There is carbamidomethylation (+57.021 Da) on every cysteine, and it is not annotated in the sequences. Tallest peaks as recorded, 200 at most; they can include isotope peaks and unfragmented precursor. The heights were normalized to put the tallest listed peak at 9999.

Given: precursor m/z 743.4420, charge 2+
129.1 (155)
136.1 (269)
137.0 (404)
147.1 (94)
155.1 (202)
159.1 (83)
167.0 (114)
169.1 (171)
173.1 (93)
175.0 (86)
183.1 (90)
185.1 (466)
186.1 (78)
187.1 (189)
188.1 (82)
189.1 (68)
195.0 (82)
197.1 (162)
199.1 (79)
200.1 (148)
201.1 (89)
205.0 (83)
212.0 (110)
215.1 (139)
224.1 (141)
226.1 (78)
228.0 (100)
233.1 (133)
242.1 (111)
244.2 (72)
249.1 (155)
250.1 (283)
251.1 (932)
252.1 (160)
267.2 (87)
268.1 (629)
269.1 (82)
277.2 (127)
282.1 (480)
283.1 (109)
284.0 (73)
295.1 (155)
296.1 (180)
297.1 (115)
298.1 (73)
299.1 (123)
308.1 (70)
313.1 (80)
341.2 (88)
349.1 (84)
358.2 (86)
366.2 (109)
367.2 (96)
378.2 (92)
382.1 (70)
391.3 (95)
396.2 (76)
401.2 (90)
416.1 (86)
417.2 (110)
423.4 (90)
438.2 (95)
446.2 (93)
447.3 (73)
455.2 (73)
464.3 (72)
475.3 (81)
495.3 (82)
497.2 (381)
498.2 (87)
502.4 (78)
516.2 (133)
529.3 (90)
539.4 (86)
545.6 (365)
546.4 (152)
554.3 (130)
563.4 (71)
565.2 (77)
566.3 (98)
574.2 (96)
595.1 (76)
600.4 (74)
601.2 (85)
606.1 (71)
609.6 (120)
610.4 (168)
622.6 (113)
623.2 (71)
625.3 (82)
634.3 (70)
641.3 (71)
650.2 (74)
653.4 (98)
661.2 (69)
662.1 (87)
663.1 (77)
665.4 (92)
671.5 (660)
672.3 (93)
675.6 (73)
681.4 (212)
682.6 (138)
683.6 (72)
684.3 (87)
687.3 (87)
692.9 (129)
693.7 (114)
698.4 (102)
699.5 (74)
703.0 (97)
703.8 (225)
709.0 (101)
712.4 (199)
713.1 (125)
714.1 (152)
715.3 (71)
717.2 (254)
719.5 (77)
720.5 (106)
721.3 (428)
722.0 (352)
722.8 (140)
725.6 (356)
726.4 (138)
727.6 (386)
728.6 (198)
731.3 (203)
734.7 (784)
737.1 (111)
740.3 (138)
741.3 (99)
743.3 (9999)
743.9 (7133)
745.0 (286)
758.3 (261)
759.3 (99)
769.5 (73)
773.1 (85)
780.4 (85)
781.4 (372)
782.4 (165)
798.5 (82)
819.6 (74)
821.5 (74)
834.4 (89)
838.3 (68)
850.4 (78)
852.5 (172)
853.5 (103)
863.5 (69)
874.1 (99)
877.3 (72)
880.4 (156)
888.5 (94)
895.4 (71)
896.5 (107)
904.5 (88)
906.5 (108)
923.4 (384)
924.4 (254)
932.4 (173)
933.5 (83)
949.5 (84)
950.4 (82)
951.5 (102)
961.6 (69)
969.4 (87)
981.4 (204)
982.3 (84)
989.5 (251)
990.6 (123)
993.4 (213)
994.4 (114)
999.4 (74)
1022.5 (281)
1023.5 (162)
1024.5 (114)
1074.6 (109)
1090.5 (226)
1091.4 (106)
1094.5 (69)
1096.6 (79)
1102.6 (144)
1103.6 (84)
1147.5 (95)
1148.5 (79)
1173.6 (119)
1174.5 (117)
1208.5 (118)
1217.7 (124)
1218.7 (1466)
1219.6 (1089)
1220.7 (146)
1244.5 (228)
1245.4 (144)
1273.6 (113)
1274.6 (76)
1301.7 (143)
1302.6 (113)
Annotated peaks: 185.1 is y1 +R(+10), 313.1 is y2 +Q, 497.2 is y4 +LA, 554.3 is y5 +G, 653.4 is y6 +V, 781.4 is y8 +GA, 852.5 is y9 +A, 923.4 is y10 +A, 1022.5 is y11 +V, 1218.7 is y13 +PV, 692.9 is y14²⁺ +R(+10), 268.1 is b2 +TR(+10), 563.4 is b5 +PVV, 634.3 is b6 +A, 932.4 is b10, 989.5 is b11 +G, 1102.6 is b12 +L, 1173.6 is b13 +A, 1301.7 is b14 +Q, 167.0 is y1-H2O, 295.1 is y2-H2O, 296.1 is y2-NH3, 366.2 is y3-H2O, 906.5 is y10-NH3, 250.1 is b2-H2O, 251.1 is b2-NH3, 446.2 is b4-H2O, 546.4 is b5-NH3, 687.3 is b7-H2O, 734.7 is parent-H2O²⁺, 498.2 is y4 iso1, 782.4 is y8 iso1, 853.5 is y9 iso1, 924.4 is y10 iso1, 933.5 is b10 iso1, 990.6 is b11 iso1, 1023.5 is y11 iso1, 1103.6 is b12 iso1, 1219.6 is y13 iso1, 1302.6 is b14 iso1
Match: TR(+10)PVVAAGAVGLAQR(+10)
Estimated confidence: 99%
Modified residues: a heavy SILAC label on R2 and a heavy SILAC label on R15
Formula: C51[13C]12H112N14[15N]8O18
Matched intensity: 23%
Measured neutral mass: 1484.869 Da

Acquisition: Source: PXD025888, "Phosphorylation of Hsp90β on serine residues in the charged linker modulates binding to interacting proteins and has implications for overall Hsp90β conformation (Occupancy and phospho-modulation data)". Species sampled: Homo sapiens. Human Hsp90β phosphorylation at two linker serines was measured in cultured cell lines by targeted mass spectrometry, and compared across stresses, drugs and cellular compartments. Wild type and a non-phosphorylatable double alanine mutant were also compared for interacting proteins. Measured on Orbitrap Fusion. Low-resolution MS/MS; allow 0.5 m/z on fragment masses.